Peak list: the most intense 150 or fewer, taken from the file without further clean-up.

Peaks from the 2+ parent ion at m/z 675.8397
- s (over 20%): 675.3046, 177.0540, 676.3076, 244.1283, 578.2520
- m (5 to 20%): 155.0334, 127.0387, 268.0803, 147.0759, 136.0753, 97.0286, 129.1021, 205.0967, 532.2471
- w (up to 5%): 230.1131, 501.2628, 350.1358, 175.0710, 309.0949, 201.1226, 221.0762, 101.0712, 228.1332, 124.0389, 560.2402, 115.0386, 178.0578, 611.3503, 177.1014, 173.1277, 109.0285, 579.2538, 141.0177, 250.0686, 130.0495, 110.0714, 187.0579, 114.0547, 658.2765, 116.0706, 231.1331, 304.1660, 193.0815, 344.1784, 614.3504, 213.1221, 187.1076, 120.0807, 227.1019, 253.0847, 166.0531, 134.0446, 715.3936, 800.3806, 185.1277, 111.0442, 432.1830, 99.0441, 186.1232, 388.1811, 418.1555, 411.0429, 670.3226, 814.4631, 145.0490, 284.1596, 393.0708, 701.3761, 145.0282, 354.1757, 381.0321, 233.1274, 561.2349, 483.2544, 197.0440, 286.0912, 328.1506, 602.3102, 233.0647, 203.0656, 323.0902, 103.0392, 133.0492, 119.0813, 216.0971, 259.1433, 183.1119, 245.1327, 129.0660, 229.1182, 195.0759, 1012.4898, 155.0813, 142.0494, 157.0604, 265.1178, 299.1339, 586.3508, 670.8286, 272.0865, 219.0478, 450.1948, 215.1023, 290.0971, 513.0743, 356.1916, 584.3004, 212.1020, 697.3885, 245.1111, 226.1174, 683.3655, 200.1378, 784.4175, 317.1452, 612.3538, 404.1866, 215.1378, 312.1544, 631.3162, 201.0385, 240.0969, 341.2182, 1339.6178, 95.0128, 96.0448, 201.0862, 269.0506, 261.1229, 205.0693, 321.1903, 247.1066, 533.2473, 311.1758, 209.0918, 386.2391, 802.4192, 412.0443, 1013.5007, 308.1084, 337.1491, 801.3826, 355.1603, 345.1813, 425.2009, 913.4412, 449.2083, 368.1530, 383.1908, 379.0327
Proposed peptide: ISGKDITVTQSSD
Probability: 90%
Monoisotopic mass: 1349.6674 Da
Mass error: -1.9 ppm
Share of listed intensity explained: 8%
Cleavages seen: 9 of 12
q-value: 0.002
Fragment matches:
101.0712,Q immonium
134.0446,y1
173.1277,a2
183.1119,b2-18
201.1226,b2
203.0656,y2-18
221.0762,y2
290.0971,y3-18
308.1084,y3
386.2391,b4
418.1555,y4-18
483.2544,b5-18
501.2628,b5
586.3508,a6
614.3504,b6
697.3885,b7-18
715.3936,b7
814.4631,b8

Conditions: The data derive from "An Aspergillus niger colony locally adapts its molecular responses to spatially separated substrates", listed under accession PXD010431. The analysed material came from Aspergillus niger. Peptides were produced with trypsin as the protease. Instrument for these spectra: Q Exactive.